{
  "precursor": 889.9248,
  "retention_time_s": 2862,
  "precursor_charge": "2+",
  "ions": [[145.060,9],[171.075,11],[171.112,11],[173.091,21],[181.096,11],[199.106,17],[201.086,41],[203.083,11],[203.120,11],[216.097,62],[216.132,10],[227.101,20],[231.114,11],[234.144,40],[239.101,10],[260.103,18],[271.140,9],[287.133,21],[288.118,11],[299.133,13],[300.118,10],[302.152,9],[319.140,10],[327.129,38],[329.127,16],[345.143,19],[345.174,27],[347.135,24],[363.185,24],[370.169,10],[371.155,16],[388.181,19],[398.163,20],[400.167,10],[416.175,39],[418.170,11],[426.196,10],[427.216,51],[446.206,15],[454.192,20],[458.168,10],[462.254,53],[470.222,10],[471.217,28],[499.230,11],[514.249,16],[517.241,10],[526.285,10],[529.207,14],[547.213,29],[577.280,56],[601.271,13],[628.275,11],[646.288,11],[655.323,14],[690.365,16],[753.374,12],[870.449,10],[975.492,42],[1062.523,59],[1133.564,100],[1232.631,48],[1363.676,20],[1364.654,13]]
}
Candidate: AESGAMVASSPTIDVESK
Confidence: secure
Elemental formula: C73H123N19O30S; Monoisotopic mass: 1777.8404 Da; Share of listed intensity explained: 76%; Protein: TIGR00266 family protein (NITMOv2_4561, A0A0K2GJ25); Location: 26-43; Protein's organism: Nitrospira moscoviensis
Ions assigned:
234.144  y2
363.185  y3
462.254  y4
577.280  y5
690.365  y6
975.492  y9
1062.523  y10
1133.564  y11
1232.631  y12
1363.676  y13
201.086  b2
288.118  b3
345.143  b4
416.175  b5
547.213  b6
646.288  b7
216.132  y2-H2O
345.174  y3-H2O
870.449  y8-H2O
327.129  b4-H2O
398.163  b5-H2O
529.207  b6-H2O
628.275  b7-H2O
173.091  a2
388.181  a5
145.060  internal SG
171.112  internal VA
181.096  internal PT-H2O
199.106  internal PT
203.083  internal AM
203.120  internal MV-CO
216.097  internal SGA
231.114  internal MV
260.103  internal GAM
302.152  internal AMV
347.135  internal SGAM
427.216  internal PTID
526.285  internal PTIDV
655.323  internal PTIDVE

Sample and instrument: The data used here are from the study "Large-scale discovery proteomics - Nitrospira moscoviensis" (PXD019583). The sample material stems from Nitrospira moscoviensis. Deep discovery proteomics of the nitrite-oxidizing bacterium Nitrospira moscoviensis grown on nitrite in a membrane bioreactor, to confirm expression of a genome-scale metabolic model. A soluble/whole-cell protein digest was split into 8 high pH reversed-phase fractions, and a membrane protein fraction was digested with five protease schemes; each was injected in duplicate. Sample details: run type: fraction series; strain: M-1; genome: NZ_CP011801.1; material: cells; medium: NOB mineral salts medium with nitrite; setting: membrane bioreactor, steady state; extract: soluble protein fraction, high pH reversed-phase fractionated; fraction: high pH fraction 2. The enzyme used for digestion was trypsin. What were the spectra measured on? Q Exactive.